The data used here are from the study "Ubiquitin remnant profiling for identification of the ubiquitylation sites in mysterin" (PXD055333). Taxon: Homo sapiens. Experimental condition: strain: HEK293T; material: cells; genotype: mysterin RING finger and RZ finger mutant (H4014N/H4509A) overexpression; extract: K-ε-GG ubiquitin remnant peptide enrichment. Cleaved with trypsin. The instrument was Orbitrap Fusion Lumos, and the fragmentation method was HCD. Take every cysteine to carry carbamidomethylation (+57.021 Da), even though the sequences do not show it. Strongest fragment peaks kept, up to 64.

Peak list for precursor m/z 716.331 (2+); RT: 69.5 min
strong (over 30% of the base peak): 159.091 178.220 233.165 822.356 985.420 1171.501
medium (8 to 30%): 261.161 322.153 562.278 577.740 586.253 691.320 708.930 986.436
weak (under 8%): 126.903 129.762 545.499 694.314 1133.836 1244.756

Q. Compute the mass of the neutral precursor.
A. 1430.647 Da, obtained as 2 × (m/z − 1.00728).

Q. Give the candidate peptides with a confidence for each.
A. {"FIWYMEYSHR": 0.99}

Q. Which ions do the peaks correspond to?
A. 159.09 is imm. W; 233.17 is a2; 261.16 is b2; 562.28 is y4; 577.74 is y8-NH3 2+; 586.25 is y8 2+; 691.32 is y5; 822.36 is y6; 985.42 is y7; 1171.50 is y8

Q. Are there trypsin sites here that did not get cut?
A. Missed sites: 0.

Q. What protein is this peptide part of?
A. Heme A synthase COX15 (COX15, Q7KZN9), residues 144 to 153.

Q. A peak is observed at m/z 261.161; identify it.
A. m/z 261.161 is labelled b2, which refers to the first 2 residues (FI), charge 1+.

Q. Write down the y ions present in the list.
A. y4, y5, y6, y7 and y8.